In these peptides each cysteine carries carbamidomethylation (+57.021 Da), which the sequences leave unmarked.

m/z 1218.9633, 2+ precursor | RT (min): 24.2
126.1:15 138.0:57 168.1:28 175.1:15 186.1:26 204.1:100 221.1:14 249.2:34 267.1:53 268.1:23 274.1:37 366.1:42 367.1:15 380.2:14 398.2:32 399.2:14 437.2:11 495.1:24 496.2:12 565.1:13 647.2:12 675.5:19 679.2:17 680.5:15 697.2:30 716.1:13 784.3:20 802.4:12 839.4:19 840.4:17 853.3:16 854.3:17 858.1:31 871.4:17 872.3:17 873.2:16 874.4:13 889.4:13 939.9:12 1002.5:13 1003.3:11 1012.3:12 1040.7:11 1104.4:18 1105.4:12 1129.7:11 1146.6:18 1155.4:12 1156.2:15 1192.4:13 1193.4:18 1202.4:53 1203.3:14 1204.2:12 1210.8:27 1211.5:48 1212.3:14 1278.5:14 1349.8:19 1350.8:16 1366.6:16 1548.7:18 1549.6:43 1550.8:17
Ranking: {"Q(+0.98)HMDSDSSPSSSSTYCNQMMR": 0.98}
Modifications: deamidation on Q1; Formula: C93H145N29O40S4; Calculated monoisotopic mass: 2435.9086 Da; Matched intensity: 29%; Backbone bonds with an ion: 10 of 20; Precursor neutral mass: 2435.912 Da; Order taken from the database: Q1-H2, D4-S7, P9-T14
Explained peaks:
mz,ion
175.1,y1+
437.2,y3+
565.1,y4+
679.2,y5+
839.4,y6+
1002.5,y7+
1548.7,y13+
267.1,b2+
398.2,b3+
802.4,b7+
889.4,b8+
249.2,b2-H2O+
380.2,b3-H2O+
495.1,b4-H2O+
697.2,b6-H2O+
784.3,b7-H2O+
871.4,b8-H2O+
872.3,b8-NH3+
1210.8,prec-NH3++

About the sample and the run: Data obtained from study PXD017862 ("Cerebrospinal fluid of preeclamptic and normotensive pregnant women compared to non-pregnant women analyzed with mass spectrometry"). The sample was obtained from Homo sapiens. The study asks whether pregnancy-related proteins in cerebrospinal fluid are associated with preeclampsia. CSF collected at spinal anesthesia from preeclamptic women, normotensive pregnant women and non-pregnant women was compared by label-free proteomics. Sample conditions: material: cerebrospinal fluid. Cleaved with trypsin. Mass spectrometer Orbitrap Fusion Lumos, fragmentation HCD. The fragment scans are low resolution (about ±0.5 m/z).